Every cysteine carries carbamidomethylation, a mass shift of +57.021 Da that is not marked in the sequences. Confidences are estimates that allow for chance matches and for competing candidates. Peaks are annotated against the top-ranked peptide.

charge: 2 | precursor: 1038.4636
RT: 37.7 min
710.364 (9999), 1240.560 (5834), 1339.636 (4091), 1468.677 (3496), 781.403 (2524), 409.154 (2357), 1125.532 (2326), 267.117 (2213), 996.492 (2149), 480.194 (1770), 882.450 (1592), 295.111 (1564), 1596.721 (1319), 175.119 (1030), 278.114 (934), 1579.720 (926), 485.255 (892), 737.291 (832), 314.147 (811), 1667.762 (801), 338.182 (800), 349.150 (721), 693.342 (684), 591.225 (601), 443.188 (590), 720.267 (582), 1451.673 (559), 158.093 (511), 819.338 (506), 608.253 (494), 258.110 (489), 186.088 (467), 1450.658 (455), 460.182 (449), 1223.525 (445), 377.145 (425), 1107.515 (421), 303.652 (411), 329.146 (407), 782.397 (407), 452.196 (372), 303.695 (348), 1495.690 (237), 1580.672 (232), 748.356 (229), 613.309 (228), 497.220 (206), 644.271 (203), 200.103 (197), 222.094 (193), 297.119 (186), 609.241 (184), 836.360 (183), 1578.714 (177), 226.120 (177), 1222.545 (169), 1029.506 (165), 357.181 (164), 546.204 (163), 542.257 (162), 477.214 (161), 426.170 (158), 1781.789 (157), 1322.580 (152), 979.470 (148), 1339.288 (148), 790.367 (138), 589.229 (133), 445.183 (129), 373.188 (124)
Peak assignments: [(175.12, "y1"), (338.18, "y2"), (485.26, "y3"), (613.31, "y4"), (710.36, "y5"), (781.40, "y6"), (882.45, "y7"), (996.49, "y8"), (1125.53, "y9"), (1240.56, "y10"), (1339.64, "y11"), (1468.68, "y12"), (1596.72, "y13"), (1667.76, "y14"), (1781.79, "y15"), (295.11, "b2"), (409.15, "b3"), (480.19, "b4"), (608.25, "b5"), (737.29, "b6"), (836.36, "b7"), (158.09, "y1-NH3"), (693.34, "y5-NH3"), (979.47, "y8-NH3"), (1107.52, "y9-H2O"), (1222.55, "y10-H2O"), (1223.53, "y10-NH3"), (1322.58, "y11-NH3"), (1450.66, "y12-H2O"), (1578.71, "y13-H2O"), (1579.72, "y13-NH3"), (790.37, "y13-NH3^2"), (591.23, "b5-NH3"), (720.27, "b6-NH3"), (819.34, "b7-NH3"), (267.12, "a2"), (452.20, "a4"), (186.09, "int. NA"), (200.10, "int. AQ"), (226.12, "int. PQ"), (258.11, "int. QE"), (278.11, "int. YN"), (314.15, "int. NAQ"), (329.15, "int. AQE"), (349.15, "int. YNA"), (373.19, "int. PQF"), (443.19, "int. NAQE"), (1451.67, "y12-H2O iso1")]
Peptide candidates: {"MYNAQEVDENTAPQFYR": "confident, 99%"}
Intensity explained: 92% | Bonds covered: 15 of 16 | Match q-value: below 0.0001 | Measured neutral mass: 2074.913 Da

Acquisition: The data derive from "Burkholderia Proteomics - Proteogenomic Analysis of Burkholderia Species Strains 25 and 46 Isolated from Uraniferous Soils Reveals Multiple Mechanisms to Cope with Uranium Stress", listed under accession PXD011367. This sample is of Burkholderia sp. H5.7(2011) origin. Sample conditions: strain: SRS-46; genome: SAMN08567954; material: cells; treatment: uranyl nitrate; dose: 1000 µM uranium; time: 1 day; medium: 4 M medium with 0.04% yeast extract. enzyme=trypsin. The experiment used Q Exactive as its mass spectrometer.